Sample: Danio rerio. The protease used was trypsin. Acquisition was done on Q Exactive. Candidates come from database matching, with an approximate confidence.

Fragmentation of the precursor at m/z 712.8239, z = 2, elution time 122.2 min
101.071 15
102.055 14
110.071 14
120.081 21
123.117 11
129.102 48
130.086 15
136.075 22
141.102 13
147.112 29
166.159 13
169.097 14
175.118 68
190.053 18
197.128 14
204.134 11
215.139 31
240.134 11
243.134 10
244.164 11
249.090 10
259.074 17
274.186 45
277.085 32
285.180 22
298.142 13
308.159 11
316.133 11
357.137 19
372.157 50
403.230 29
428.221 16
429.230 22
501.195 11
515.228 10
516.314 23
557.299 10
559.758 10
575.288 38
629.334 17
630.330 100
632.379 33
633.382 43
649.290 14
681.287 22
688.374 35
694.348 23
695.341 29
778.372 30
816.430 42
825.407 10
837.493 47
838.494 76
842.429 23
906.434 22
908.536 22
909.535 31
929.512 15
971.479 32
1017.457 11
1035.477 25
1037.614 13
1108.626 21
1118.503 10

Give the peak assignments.
175.12 [y1 +R]; 274.19 [y2 +V]; 403.23 [y3 +E]; 516.31 [y4 +L]; 778.37 [y6 +M(ox)D]; 906.43 [y7 +Q]; 1035.48 [y8 +E]; 243.13 [b2 +EL]; 971.48 [y8-CH4SO]; 1017.46 [y8-H2O]; 372.16 [b3-H2O]; 102.06 [a1]; 215.14 [a2]; 101.07 [immonium Q]

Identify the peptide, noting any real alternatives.
ELM(ox)EQM(ox)DLEVR
Match confidence: 0.99

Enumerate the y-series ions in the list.
y1, y2, y3, y4, y6, y7 and y8.

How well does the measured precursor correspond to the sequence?
A theoretical m/z of 712.8234 puts the error at +0.7 ppm.

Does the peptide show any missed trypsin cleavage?
Missed cleavages: none.